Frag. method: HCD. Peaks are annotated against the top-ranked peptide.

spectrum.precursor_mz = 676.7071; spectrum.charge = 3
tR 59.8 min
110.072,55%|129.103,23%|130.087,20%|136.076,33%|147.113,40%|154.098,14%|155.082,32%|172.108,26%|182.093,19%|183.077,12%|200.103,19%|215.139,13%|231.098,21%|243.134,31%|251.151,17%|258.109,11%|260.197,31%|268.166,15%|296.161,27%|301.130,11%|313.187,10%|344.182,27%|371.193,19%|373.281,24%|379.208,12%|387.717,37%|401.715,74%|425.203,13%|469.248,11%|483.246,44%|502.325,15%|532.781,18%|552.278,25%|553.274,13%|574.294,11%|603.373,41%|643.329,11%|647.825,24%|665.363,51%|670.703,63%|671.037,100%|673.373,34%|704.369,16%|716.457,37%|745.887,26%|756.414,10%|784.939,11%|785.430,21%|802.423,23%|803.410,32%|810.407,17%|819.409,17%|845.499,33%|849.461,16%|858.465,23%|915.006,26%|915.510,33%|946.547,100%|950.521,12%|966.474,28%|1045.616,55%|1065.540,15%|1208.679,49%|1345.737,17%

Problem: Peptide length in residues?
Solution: Peptide length = 17 residues.

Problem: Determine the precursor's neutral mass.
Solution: Neutral mass: 2027.099 Da; formula: (m/z − 1.00728) × 3.

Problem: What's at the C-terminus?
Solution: K (lysine).

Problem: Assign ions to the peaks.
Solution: y1 +K at 147.113, y2 +I at 260.197, y3 +L at 373.281, y4 +E at 502.325, y5 +T at 603.373, y6 +L at 716.457, y7 +E at 845.499, y8 +T at 946.547, y9 +V at 1045.616, y10 +Y at 1208.679, y11 +H at 1345.737, y11^2 at 673.373, y14^2 +EQL at 858.465, y15^2 +L at 915.006, y16^2 +A at 950.521, b2 +QA at 200.103, b3 +L at 313.187, y1-18 at 129.103, y1-17 at 130.087, y13-18^2 at 784.939, y13-17^2 at 785.430, y14-18^2 at 849.461, b2-18 at 182.093, b2-17 at 183.077, b3-17 at 296.161, b4-17 at 425.203, b5-18 at 552.278, b6-18 at 665.363, b7-18 at 802.423, b7-17 at 803.410, b7-18^2 at 401.715, b8-17 at 966.474, b8-18^2 at 483.246, b9-17 at 1065.540, b9-18^2 at 532.781, b11-18^2 at 647.825, b12-18^2 at 704.369, b14-18^2 at 819.409, a2 at 172.108, p-18^3 at 670.703, p-17^3 at 671.037, int(LT) at 215.139, int(TE) at 231.098, int(LE) at 243.134, int(LH) at 251.151, int(EQ) at 258.109, int(HY) at 301.130, int(TEL) at 344.182, int(LEQ) at 371.193, int(QLH) at 379.208, imm. H at 110.072, imm. Y at 136.076, y15^2 13C at 915.510

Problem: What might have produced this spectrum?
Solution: QALEQLHYVTELTELIK, probability 99%

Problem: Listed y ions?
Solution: y1, y2, y3, y4, y5, y6, y7, y8, y9, y10, y11, y14, y15 and y16.

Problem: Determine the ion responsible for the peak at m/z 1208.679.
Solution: The ion observed at m/z 1208.679 is y10. It represents the last 10 residues (YVTELTELIK), charge 1+.

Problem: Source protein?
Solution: Guanylate-binding protein 6 (GBP6, Q6ZN66), residues 137 to 153.